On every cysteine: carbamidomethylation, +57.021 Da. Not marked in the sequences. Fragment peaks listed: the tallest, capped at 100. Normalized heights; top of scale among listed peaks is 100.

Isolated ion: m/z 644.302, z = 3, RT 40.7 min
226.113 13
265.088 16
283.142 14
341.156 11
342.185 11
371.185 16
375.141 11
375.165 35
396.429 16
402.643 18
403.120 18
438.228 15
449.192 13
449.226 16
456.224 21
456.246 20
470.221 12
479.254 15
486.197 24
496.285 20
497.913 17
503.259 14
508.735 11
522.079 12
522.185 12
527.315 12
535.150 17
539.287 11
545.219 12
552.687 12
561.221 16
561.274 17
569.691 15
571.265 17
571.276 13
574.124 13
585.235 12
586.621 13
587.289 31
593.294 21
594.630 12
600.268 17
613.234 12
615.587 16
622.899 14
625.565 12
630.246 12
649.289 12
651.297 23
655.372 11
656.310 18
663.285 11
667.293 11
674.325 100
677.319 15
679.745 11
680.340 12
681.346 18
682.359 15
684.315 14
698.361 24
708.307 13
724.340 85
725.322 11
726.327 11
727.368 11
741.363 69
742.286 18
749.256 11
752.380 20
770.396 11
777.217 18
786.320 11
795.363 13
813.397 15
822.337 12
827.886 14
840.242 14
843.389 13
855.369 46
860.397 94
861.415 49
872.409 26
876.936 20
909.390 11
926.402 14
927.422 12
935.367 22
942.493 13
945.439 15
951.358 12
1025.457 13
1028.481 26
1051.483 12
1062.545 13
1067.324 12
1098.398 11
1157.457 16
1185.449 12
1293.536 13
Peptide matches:
1) MPINNK[Carbamyl]MAQWGNKPVC, 90%
Modifications: carbamylation on K6
Molecular formula: C82H131N25O23S3
Cleavages seen: 9 of 15
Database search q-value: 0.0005
Labelled peaks:
| m/z | ion |
|---|---|
| 674.33 | y6 |
| 860.40 | y7 |
| 724.34 | b6-NH3 |
| 741.36 | b6 |
| 855.37 | b7-NH3 |
| 375.17 | y3 |
| 872.41 | b7 |
| 456.22 | b4 |
| 876.94 | b15²⁺ |
| 600.27 | y5-NH3 |
| 371.19 | b6²⁺ |
| 926.40 | b8-NH3 |
| 503.26 | y4 |
| 795.36 | y13²⁺ |
| 843.39 | y7-NH3 |
| 649.29 | b11-NH3²⁺ |
| 342.19 | b3 |

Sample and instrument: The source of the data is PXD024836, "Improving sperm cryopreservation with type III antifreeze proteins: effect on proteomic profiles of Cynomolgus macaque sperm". Conditions of this sample: organism: Macaca fascicularis; material: sperm. Digestion protease: trypsin. Which instrument? timsTOF Pro.